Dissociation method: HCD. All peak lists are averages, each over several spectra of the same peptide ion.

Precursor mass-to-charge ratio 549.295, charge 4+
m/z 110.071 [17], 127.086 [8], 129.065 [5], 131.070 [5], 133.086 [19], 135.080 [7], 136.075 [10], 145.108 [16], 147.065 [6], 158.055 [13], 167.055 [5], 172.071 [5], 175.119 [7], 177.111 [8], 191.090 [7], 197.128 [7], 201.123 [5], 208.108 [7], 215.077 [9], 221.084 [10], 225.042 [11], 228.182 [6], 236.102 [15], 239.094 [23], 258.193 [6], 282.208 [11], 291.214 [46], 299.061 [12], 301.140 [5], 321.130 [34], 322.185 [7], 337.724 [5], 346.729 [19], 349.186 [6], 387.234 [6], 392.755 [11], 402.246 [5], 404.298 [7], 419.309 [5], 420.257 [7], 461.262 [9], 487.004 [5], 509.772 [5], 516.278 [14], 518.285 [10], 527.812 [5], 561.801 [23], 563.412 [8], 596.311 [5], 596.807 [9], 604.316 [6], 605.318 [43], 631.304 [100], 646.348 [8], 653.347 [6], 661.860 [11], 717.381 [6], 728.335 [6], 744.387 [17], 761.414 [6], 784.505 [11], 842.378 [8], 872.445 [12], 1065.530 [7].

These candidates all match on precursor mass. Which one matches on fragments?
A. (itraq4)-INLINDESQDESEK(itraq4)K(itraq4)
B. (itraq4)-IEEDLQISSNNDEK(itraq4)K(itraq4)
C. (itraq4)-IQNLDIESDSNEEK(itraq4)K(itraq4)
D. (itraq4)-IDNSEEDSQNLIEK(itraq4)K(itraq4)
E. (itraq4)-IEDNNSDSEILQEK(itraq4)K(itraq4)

Answer: B

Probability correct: 99%
Peak identities: 631.304 is b_4, 291.214 is y_1, 605.318 is y_8++, 561.801 is y_7++, 346.729 is y_3++, 744.387 is b_5, 145.108 is tag ion, 516.278 is b_3, 872.445 is b_6, 282.208 is y_2++, 661.860 is y_9++, 518.285 is y_6++, 461.262 is y_5++, 596.807 is y_8-NH3++, 563.412 is y_2, 258.193 is b_1, 387.234 is b_2, 653.347 is y_9-NH3++, 717.381 is y_10-NH3++, 337.724 is y_3-H2O++, 596.311 is y_8-H2O++, 402.246 is int EK(itraq4), 509.772 is y_6-NH3++, 201.123 is int IS